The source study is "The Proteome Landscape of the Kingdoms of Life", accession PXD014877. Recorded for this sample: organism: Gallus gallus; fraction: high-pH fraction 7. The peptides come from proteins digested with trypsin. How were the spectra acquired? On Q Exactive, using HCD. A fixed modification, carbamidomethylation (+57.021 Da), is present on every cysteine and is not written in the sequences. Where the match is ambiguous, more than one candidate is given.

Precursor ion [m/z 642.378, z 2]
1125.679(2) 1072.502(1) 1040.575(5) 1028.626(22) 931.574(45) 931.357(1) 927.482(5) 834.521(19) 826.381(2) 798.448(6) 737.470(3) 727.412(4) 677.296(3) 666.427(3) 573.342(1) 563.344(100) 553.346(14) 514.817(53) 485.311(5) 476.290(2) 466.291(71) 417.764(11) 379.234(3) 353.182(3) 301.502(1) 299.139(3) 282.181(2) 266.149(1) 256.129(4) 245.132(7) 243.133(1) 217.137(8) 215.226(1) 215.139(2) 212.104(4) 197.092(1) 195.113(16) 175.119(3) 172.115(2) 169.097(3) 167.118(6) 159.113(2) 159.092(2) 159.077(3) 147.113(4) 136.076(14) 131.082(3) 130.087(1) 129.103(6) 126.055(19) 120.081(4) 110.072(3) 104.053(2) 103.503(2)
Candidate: SAPPPPALPPALR
Estimated probability: 99%
Modified residues: none; Monoisotopic mass: 1282.7398 Da; Protein: DNA (cytosine-5)-methyltransferase 1 (DNMT1, Q92072); Residues: 5-17; Measured neutral mass: 1282.741 Da
Matched peaks:
131.082	a2
159.077	b2
167.118	internal PP-CO
169.097	internal AP
175.119	y1
195.113	internal PP
256.129	b3
266.149	internal APP
282.181	internal PAL
353.182	b4
379.234	internal PPAL
417.764	y8 2+
466.291	y9 2+
476.290	internal PPPAL
514.817	y10 2+
553.346	y5
563.344	y11 2+
573.342	internal PPPPAL
666.427	y6
737.470	y7
834.521	y8
931.574	y9
1028.626	y10
1125.679	y11